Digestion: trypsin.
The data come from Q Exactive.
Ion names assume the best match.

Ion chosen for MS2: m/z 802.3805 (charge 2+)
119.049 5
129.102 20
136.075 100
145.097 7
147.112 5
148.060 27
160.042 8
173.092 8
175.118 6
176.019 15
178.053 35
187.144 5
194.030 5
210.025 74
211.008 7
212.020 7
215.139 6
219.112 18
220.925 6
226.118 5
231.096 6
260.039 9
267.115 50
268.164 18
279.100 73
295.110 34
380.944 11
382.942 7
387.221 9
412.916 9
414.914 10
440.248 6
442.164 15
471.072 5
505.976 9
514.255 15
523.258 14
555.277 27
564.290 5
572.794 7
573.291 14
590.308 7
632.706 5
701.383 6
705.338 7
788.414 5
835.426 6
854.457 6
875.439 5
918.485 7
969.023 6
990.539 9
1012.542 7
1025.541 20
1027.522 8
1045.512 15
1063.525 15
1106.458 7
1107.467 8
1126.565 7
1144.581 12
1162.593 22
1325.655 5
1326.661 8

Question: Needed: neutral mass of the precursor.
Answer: 1602.746 Da, obtained as 2 × (m/z − 1.00728).

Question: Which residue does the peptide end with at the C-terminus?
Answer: Glutamate, i.e. E.

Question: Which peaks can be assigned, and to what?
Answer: 148.060: y1 +E | 279.100: y2 +M | 442.164: y3 +Y | 173.092: b2 +AT | 387.221: b4 +LT | 573.291: b6 +AD | 701.383: b7 +K | 788.414: b8 +S | 875.439: b9 +S | 1063.525: b11 +ST | 1162.593: b12 +V | 1325.655: b13 +Y | 268.164: b3-H2O | 440.248: b5-H2O | 555.277: b6-H2O | 1045.512: b11-H2O | 523.258: b11-H2O^2 | 1144.581: b12-H2O | 572.794: b12-H2O^2 | 145.097: a2 | 187.144: TL-CO internal | 215.139: TL internal | 267.115: YM-CO internal | 295.110: YM internal | 136.075: imm Y | 1326.661: b13 iso1

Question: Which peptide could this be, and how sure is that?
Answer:
- ATLTADKSSSTVYME | 99%

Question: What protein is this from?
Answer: Immunoglobulin heavy variable 1-62-2 (Ighv1-62-2, A0A0A6YXZ4, Mus musculus), residues 87 to 101 (shared; other genes: 6).

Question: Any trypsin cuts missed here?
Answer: 1; cleavage was missed after K7.

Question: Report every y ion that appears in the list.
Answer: y1, y2 and y3.

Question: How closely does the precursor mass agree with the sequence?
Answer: Theoretical m/z = 802.3796, thus error = +1.1 ppm.